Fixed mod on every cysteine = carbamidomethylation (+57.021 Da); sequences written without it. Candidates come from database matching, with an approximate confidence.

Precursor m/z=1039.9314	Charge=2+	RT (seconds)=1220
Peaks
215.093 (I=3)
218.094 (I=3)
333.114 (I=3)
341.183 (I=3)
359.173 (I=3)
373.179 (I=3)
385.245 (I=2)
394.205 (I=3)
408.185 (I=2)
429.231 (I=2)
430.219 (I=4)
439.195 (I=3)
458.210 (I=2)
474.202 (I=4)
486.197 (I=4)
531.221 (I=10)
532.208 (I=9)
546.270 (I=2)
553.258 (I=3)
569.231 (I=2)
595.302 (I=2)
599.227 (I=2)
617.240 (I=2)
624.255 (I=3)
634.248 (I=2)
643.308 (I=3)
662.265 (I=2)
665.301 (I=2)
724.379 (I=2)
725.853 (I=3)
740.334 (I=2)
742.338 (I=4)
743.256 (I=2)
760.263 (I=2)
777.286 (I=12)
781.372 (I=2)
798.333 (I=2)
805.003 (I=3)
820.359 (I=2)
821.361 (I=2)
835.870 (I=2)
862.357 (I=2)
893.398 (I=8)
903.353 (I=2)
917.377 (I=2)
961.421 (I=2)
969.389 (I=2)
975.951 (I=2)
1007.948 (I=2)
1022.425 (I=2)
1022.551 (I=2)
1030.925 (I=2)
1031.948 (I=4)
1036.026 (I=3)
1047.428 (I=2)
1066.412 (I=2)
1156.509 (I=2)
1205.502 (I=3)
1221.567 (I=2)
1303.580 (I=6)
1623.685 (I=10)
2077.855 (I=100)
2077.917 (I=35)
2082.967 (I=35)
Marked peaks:
218.09,a2
359.17,b3
474.20,b4
531.22,b5
595.30,y4
662.27,b6
760.26,b7-NH3
777.29,b7
917.38,y16(2+)
1030.93,precursor-H2O(2+)
1205.50,y10
Suggested sequence: NMLDGMDPGTSSYDYWAR
How sure: 90%
Close rivals: -
Formula: C89H127N23O31S2
Mass error: -1.3 ppm
Organism: Akkermansia muciniphila
Measured neutral mass: 2077.848 Da

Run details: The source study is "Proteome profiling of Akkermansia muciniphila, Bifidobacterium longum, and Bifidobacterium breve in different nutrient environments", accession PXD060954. Sample species: Akkermansia muciniphila ATCC BAA-835. Experimental condition: strain: ATCC BAA-835; treatment: monoculture; medium: BHI base medium; material: cell pellet; time: 24 h. Digestion protease: trypsin. These spectra were measured on timsTOF Pro.